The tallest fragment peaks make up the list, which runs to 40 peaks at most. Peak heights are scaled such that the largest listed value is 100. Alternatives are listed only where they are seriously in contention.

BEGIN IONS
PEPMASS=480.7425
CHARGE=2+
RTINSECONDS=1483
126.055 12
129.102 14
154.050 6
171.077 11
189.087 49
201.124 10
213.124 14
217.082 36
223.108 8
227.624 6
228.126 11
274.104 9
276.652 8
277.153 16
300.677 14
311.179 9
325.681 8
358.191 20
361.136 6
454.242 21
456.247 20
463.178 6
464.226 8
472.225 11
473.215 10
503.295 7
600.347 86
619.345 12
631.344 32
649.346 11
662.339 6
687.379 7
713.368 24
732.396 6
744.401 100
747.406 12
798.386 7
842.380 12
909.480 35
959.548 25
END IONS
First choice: SEGSPSQRL [firm]
Mods: none | Chemical formula: C38H65N13O16 | Precursor error: +3.4 ppm | Matched intensity: 45% | Cleavages seen: 4 of 8 | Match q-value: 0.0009 | Species: Homo sapiens
Fragment ions:
ion	m/z
a2	189.09
b2	217.08
b3	274.10
y5++	300.68
b4	361.14
p-NH3++	472.23
y4	503.30
y5	600.35
y6	687.38
y7	744.40

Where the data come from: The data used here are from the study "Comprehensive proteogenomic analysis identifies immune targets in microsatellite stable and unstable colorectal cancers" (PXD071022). Species of origin: Homo sapiens. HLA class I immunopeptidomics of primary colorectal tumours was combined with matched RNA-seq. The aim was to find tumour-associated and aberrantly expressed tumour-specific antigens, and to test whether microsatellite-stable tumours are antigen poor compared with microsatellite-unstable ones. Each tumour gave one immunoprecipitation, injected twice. Conditions of this sample: material: primary tumor tissue (large intestine); clinical group: colorectal adenocarcinoma; extract: HLA class I peptides (W6/32 immunoprecipitation). Was there a digestion step? No, the peptides were measured without protease treatment. These spectra were measured on Orbitrap Ascend.